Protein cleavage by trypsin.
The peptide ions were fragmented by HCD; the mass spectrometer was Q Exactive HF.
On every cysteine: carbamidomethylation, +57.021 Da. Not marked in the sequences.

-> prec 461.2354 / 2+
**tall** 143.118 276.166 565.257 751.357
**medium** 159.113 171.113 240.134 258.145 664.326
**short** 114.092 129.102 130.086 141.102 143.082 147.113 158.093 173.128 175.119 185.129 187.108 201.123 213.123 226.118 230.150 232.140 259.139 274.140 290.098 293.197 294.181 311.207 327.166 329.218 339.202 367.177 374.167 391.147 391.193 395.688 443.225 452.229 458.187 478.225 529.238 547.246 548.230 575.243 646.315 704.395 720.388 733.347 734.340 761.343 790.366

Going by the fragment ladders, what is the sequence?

Taking the precursor at m/z 461.2354 with its charge of 2+, we get a neutral mass of 920.456 Da.

y ladder as read from the C-terminus, with water plus a proton (19.018) as the base:
y1 175.119: +156.101 = R
y2 276.166: +101.047 = T
y3 391.193: +115.027 = D
y4 478.225: +87.032 = S
y5 565.257: +87.032 = S
y6 664.326: +99.069 = V
y7 751.357: +87.031 = S
Difference between MH+ and the last y ion: 170.11 = a gap that may be A + V, or G + L/I (this step gives no order)

The b-ion series, read from the N-terminus, with a start of 1.007 (one proton):
b2 171.113: +170.106 = a gap that may be A + V, or G + L/I (this step gives no order)
b3 258.145: +87.032 = S

These steps get as far as [170.106]SVSSDTR, leaving the gaps open.

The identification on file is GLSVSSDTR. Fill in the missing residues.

170.106: GL, 170.106 by calculation
Calculated mass 920.456 Da; observed 920.456 Da.

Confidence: 0.99
Ion assignments: 143.118 = a2, 158.093 = y1-NH3, 159.113 = int. SV-CO, 171.113 = b2, 173.128 = int. LS-CO, 175.119 = y1, 187.108 = int. SV, 201.123 = int. LS, 230.150 = a3, 240.134 = b3-H2O, 258.145 = b3, 259.139 = y2-NH3, 274.140 = int. SVS, 276.166 = y2, 290.098 = int. SSD, 339.202 = b4-H2O, 367.177 = y7-H2O(2+), 374.167 = y3-NH3, 391.147 = int. SSDT, 391.193 = y3, 452.229 = precursor-H2O(2+), 478.225 = y4, 547.246 = y5-H2O, 548.230 = y5-NH3, 565.257 = y5, 664.326 = y6, 733.347 = y7-H2O, 751.357 = y7